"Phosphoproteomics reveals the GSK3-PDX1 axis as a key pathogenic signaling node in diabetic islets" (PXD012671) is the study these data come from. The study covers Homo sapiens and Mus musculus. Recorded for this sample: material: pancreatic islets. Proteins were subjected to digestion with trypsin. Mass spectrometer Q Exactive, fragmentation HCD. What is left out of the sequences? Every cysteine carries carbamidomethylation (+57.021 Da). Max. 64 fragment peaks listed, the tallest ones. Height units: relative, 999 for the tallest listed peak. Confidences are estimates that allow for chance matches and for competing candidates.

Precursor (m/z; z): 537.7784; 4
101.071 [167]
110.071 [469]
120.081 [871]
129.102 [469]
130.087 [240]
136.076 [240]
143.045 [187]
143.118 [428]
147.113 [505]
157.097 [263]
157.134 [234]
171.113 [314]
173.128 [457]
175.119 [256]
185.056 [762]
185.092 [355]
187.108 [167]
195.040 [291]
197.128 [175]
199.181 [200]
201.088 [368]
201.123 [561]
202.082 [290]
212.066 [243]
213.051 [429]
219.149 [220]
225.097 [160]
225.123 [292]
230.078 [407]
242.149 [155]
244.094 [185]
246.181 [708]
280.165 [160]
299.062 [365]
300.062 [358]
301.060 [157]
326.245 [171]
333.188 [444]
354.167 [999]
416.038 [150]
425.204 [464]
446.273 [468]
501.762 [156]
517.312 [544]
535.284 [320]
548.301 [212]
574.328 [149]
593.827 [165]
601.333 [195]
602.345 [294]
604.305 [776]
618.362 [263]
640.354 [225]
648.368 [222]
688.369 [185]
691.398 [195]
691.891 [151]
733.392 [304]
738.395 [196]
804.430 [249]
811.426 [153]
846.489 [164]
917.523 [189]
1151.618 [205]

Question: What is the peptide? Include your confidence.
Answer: DNPSIFVHSPHALMLQDVK (prob. 99%)

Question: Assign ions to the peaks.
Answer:
| m/z | ion |
|---|---|
| 101.071 | imm(Q) |
| 110.071 | imm(H) |
| 120.081 | imm(F) |
| 129.102 | y1-H2O |
| 130.087 | y1-NH3 |
| 147.113 | y1 |
| 202.082 | a2 |
| 212.066 | b2-H2O |
| 213.051 | b2-NH3 |
| 230.078 | b2 |
| 246.181 | y2 |
| 602.345 | y5 |
| 640.354 | y17^3 |
| 688.369 | y12^2 |
| 733.392 | y6 |
| 811.426 | y14^2 |
| 846.489 | y7 |
| 917.523 | y8 |
| 1151.618 | y10 |

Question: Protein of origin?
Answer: Lipopolysaccharide-responsive and beige-like anchor protein (LRBA, P50851, Homo sapiens), residues 438 to 456; it is shared, with other genes numbering 1.

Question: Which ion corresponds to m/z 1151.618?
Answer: m/z 1151.618 is y10: the last 10 residues (PHALMLQDVK), charge 1+.

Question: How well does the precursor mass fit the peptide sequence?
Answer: Compared with the calculated m/z (537.7781), the error amounts to +0.5 ppm.